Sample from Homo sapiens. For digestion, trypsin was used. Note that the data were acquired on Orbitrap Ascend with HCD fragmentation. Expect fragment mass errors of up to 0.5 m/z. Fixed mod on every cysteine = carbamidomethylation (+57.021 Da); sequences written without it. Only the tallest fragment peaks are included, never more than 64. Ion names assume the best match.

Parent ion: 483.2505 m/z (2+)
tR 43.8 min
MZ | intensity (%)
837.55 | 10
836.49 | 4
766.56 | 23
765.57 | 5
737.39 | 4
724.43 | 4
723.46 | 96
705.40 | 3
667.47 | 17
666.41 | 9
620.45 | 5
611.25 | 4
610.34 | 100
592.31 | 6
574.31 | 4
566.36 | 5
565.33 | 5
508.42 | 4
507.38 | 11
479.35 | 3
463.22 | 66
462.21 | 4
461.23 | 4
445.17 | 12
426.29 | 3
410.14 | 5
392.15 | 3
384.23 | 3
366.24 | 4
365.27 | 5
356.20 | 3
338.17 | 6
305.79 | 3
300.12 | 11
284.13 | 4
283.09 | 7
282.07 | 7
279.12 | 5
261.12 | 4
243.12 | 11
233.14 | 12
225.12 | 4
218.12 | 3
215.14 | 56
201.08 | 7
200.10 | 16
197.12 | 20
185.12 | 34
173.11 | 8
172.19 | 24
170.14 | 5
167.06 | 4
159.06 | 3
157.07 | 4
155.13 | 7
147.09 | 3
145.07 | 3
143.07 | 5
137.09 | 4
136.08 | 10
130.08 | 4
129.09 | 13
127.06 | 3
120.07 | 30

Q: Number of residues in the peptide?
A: 7 amino acid residues.

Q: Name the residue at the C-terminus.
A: The residue is arginine (R).

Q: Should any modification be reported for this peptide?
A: Yes (a heavy SILAC label on R7).

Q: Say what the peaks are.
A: imm(F) (120.07), imm(Y) (136.08), y1+ (185.12), a2+ (215.14), b2-H2O+ (225.12), b2+ (243.12), y2-NH3+ (283.09), y2+ (300.12), b3-H2O+ (338.17), b3+ (356.20), y3-H2O+ (445.17), y3+ (463.22), y4-H2O+ (592.31), y4+ (610.34), y4+ 13C (611.25), b5+ (666.41), y5-H2O+ (705.40), y5+ (723.46), y5+ 13C (724.43), y6+ (836.49)

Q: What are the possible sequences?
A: EILFYDR(+10) (almost certain, 99%)

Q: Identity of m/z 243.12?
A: The signal at m/z 243.12 corresponds to b2+, namely the first 2 residues (EI), charge 1+.